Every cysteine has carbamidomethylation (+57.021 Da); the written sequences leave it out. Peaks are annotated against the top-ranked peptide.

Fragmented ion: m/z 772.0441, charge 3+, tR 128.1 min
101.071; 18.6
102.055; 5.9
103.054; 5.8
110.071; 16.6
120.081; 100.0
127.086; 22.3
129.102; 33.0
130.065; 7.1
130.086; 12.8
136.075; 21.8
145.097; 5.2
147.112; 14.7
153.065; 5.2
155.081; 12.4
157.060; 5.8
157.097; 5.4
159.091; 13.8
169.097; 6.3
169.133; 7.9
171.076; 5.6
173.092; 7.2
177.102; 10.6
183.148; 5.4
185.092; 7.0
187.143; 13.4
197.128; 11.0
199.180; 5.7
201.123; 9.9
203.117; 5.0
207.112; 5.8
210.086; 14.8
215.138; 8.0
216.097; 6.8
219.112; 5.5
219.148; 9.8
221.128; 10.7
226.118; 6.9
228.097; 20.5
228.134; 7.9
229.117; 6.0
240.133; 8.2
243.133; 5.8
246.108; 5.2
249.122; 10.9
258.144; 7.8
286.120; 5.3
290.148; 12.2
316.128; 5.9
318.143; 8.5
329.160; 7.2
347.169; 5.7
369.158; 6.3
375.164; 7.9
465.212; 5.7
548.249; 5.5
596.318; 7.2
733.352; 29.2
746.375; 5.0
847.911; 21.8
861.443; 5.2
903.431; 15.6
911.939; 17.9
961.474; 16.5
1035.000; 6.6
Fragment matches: 147.112 y1; 733.352 y7; 861.443 y8; 847.911 y15++; 911.939 y16++; 961.474 y17++; 1035.000 y18++; 246.108 b3; 129.102 y1-H2O; 130.086 y1-NH3; 258.144 y2-H2O; 903.431 y16-NH3++; 228.097 b3-H2O; 375.164 b4-H2O; 127.086 PG-CO internal; 145.097 TA-CO internal; 155.081 PG internal; 173.092 TA internal; 201.123 LD-CO internal; 216.097 SQ internal; 221.128 TF-CO internal; 228.134 VQ internal; 229.117 LD internal; 249.122 TF internal; 286.120 PGM internal; 101.071 imm Q; 102.055 imm E; 120.081 imm F; 159.091 imm W
Candidate: GSTFVQGFLDSQWKPGMTAEK (prob. 0.90)
Molecular formula: C104H156N26O32S; Calculated mass: 2313.1100 Da; Cleavages seen: 7 of 20; Source protein: Proteasome subunit beta (Bma-pbs-1, A0A1P6BLH3); Protein positions: 149-169; Neutral mass: 2313.110 Da; Order not fixed by the main ion series: G1-T3, G7-W13, P15-E20

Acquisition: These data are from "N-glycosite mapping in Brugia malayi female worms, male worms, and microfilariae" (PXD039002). The biological source of the sample is Brugia malayi. Cleavage enzyme: trypsin. Fragmentation: HCD; instrument: Q Exactive.